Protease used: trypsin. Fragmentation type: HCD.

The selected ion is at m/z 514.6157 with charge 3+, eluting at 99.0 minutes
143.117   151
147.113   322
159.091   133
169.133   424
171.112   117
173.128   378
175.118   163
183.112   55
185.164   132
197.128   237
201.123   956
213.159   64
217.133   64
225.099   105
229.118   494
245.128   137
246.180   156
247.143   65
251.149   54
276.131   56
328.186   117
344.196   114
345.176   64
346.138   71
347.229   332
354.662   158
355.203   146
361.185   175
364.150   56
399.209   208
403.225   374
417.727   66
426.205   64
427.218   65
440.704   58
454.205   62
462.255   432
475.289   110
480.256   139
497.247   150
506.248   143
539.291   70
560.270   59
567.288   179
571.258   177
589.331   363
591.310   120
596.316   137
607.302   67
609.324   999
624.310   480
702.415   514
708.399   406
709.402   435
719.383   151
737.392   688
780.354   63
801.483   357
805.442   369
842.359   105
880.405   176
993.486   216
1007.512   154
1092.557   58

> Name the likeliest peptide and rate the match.
GGTTHIGLPVFN[Deamidated]TVK
Confidence in the match: 99%
Also possible: -

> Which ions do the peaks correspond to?
mz,ion
609.32,y5
737.39,b8
624.31,b7
709.40,a8
462.26,y4
708.40,y6
403.23,y7^2
805.44,y7
347.23,y3
147.11,y1
567.29,b6
246.18,y2
719.38,b8-H2O
596.32,a7
591.31,y5-H2O
344.20,PVF internal
346.14,FN[Deamidated]T-H2O internal
539.29,a6
417.73,b9^2
454.21,b5
560.27,PVFN[Deamidated]T internal
364.15,FN[Deamidated]T internal

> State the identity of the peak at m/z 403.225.
The peak at m/z 403.225 comes from y7^2, that is, the last 7 residues (PVFNTVK), charge 2+.

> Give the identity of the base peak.
Ion: y5. m/z: 609.324. Corresponds to the last 5 residues (FNTVK), charge 1+.

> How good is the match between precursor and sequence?
Compared with the calculated m/z (514.6156), the error amounts to +0.2 ppm.

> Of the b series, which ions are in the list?
b5, b6, b7, b8 and b9.